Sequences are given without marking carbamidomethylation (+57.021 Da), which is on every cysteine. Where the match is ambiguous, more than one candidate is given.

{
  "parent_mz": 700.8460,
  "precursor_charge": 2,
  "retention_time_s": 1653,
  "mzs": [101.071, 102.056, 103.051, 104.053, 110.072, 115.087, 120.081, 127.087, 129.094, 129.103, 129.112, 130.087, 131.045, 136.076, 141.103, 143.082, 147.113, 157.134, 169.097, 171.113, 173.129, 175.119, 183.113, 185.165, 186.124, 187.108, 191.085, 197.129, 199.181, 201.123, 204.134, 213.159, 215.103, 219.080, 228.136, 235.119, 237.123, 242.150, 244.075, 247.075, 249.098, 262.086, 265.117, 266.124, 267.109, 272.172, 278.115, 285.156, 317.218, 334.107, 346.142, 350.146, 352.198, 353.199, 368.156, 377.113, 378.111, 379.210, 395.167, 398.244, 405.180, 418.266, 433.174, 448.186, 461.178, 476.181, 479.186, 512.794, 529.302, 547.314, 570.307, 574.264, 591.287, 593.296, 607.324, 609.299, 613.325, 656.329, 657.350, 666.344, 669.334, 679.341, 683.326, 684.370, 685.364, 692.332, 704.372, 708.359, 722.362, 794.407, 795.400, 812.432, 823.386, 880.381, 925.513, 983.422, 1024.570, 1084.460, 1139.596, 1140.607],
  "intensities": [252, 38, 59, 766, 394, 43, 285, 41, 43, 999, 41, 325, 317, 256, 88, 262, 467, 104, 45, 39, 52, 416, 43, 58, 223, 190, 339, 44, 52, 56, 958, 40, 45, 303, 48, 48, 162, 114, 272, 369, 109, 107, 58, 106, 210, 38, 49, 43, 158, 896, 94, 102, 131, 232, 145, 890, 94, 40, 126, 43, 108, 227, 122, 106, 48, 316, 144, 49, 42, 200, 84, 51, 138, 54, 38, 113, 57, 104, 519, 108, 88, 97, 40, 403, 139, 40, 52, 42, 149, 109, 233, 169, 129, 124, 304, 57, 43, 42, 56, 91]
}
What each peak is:
y1-H2O 129.103
y2 204.134
b3 377.113
immonium M 104.053
y1 147.113
y6 684.370
immonium H 110.072
internal-MD 247.075
y1-NH3 130.087
b1 131.045
b4 476.181
y8 925.513
internal-MD-CO 219.080
b2-H2O 244.075
immonium Q 101.071
y7-NH3 795.400
y4 418.266
y2-H2O 186.124
internal-HE 267.109
y5 547.314
y2-NH3 187.108
y7 812.432
y3 317.218
internal-HET 368.156
internal-QHE 395.167
internal-IQ 242.150
internal-HE-H2O 249.098
y7-H2O 794.407
b2 262.086
a4 448.186
internal-QH 266.124
internal-HET-H2O 350.146
internal-MDV 346.142
y10++ 570.307
a1 103.051
internal-VI-CO 185.165
b8 983.422
y10 1139.596
y9++ 512.794
internal-DV 215.103
y9 1024.570
y5-H2O 529.302
internal-IQH 379.210
prec-NH3++ 692.332
internal-VI 213.159
internal-IG 171.113
immonium E 102.056
Plausible peptides:
1. [Carbamyl]-SMDVIQHETIGK (0.99)
Chemical formula: C58H97N17O21S
Cleavages seen: 11 of 11
Protein's organism: Homo sapiens
Measured neutral mass: 1399.677 Da

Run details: Taxonomy: Homo sapiens. The sample: material: lung tissue; clinical group: lung squamous cell carcinoma tumor; method: label-free LC-MS/MS, Q Exactive, basic reversed-phase fractionation; fraction: bRPLC fraction 06. MS2 fragmentation method: HCD.